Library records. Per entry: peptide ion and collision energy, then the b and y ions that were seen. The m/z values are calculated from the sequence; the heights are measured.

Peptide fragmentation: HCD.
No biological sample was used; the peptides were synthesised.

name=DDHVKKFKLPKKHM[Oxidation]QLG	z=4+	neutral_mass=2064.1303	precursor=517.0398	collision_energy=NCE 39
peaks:
189.123 (280) [y2]
231.061 (100) [b2]
317.182 (20) [y3]
362.193 (140) [b6++]
368.120 (1000) [b3]
399.238 (20) [y10+++]
435.727 (90) [b7++]
446.263 (70) [b11+++]
467.188 (370) [b4]
477.763 (110) [y8++]
499.775 (180) [b8++]
533.657 (40) [y13+++]
534.305 (80) [y9++]
534.647 (50) [b13+++]
556.317 (350) [b9++]
566.680 (50) [y14+++]
583.659 (80) [b14+++]
595.283 (80) [b5]
598.353 (50) [y10++]
601.276 (30) [y5]
612.366 (30) [y15+++]
626.345 (100) [b15+++]
671.887 (50) [y11++]
723.378 (60) [b6]
870.447 (40) [b7]
954.519 (60) [y8]
$$$$

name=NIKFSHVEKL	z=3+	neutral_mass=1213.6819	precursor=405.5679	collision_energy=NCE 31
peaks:
132.102 (320) [y1]
228.134 (160) [b2]
260.197 (600) [y2]
313.187 (200) [y5++]
356.703 (80) [y6++]
364.198 (140) [b6++]
389.239 (240) [y3]
430.237 (230) [y7++]
478.253 (60) [b8++]
488.308 (270) [y4]
494.285 (1000) [y8++]
550.827 (170) [y9++]
625.367 (120) [y5]
712.399 (260) [y6]
727.389 (70) [b6]
859.467 (340) [y7]
987.562 (80) [y8]
$$$$

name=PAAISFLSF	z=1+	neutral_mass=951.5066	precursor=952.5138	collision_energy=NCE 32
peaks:
169.097 (320) [b2]
240.134 (1000) [b3]
253.118 (40) [y2]
353.218 (270) [b4]
440.250 (230) [b5]
587.319 (300) [b6]
700.403 (110) [b7]
787.435 (50) [b8]
$$$$

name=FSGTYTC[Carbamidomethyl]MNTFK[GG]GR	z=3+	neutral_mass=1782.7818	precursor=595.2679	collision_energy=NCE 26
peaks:
175.119 (140) [y1]
232.140 (590) [y2]
235.108 (770) [b2]
292.129 (100) [b3]
311.177 (120) [y4++]
393.177 (140) [b4]
418.722 (80) [y6++]
474.278 (590) [y3]
564.258 (270) [y8++]
614.782 (420) [y9++]
621.347 (920) [y4]
696.313 (400) [y10++]
722.394 (780) [y5]
746.837 (210) [y11++]
775.348 (990) [y12++]
776.832 (90) [b12++]
818.864 (660) [y13++]
836.437 (1000) [y6]
967.478 (550) [y7]
1127.508 (460) [y8]
1228.556 (290) [y9]
$$$$

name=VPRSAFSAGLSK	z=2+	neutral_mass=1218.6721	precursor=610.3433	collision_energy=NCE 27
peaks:
147.113 (420) [y1]
197.128 (30) [b2]
234.145 (1000) [y2]
347.229 (140) [y3]
353.230 (60) [b3]
404.250 (210) [y4]
408.722 (30) [b8++]
437.233 (130) [b9++]
475.287 (100) [y5]
493.775 (60) [b10++]
511.299 (40) [b5]
512.283 (90) [y10++]
537.291 (120) [b11++]
560.809 (270) [y11++]
562.320 (80) [y6]
658.367 (100) [b6]
709.388 (50) [y7]
745.399 (90) [b7]
780.425 (30) [y8]
816.436 (200) [b8]
867.457 (90) [y9]
873.458 (630) [b9]
986.542 (910) [b10]
1023.558 (20) [y10]
1073.574 (370) [b11]
$$$$